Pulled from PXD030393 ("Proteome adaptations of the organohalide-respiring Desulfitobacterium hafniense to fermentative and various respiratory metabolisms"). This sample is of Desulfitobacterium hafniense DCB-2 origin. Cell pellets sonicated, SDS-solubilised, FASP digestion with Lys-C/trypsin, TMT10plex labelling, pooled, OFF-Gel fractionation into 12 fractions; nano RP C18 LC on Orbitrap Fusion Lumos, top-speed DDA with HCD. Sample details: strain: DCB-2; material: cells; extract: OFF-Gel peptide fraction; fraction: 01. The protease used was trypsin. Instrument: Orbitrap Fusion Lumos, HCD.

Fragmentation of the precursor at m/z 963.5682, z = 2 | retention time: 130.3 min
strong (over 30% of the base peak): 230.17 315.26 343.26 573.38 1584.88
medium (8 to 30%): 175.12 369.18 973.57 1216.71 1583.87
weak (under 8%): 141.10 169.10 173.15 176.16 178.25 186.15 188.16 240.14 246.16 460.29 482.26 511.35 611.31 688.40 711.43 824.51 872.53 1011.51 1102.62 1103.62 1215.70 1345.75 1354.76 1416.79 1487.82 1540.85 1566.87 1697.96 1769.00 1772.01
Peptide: (tmt)-IPAAEIETALDILTAR, probability 99%
Chemical formula: C83[13C]4H149N20[15N]O27 | Monoisotopic mass: 1925.1036 Da | Precursor error: +9.5 ppm | Explained intensity: 70% | Bonds covered: 11 of 15 | Organism: Desulfitobacterium hafniense | Observed mass: 1925.122 Da | Order not fixed by the main ion series: P2-A3, A4-E5, A9-L10, L13-T14
Interpreted peaks: {"141.10": "internal PA-CO", "169.10": "internal PA", "175.12": "y1", "230.17": "intact tag", "240.14": "internal PAA", "246.16": "y2", "315.26": "a1", "343.26": "b1", "369.18": "internal PAAE", "460.29": "y4", "482.26": "internal PAAEI", "511.35": "b3", "573.38": "y5", "611.31": "internal PAAEIE", "688.40": "y6", "711.43": "b5", "824.51": "b6", "872.53": "y8", "973.57": "y9", "1102.62": "y10", "1103.62": "y10 13C", "1215.70": "y11", "1583.87": "y15"}